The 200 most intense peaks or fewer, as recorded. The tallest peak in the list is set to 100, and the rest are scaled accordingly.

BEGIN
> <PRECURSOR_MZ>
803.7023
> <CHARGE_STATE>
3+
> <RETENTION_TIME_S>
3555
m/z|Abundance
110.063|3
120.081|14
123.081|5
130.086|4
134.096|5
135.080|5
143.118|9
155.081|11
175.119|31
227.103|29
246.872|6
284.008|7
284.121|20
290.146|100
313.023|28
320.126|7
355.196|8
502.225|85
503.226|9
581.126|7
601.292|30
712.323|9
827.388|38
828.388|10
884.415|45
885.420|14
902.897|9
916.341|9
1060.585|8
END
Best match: GLFDFMLEDEASGIGPEVPDDR 90%
Modified residues: none | Formula: C105H157N25O38S | Intensity explained: 77% | Protein's organism: Homo sapiens
Labelled peaks: imm F (120.081); a2 (143.118); int GP (155.081); y1 (175.119); int PE (227.103); y2 (290.146); y4 (502.225); y4 isotope (503.226); y5 (601.292); y6-H2O (712.323); y7 (827.388); y7 isotope (828.388); y8 (884.415); y8 isotope (885.420)

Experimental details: The sample was sourced from Homo sapiens. Proteolytic enzyme: trypsin. Fragmentation used: HCD.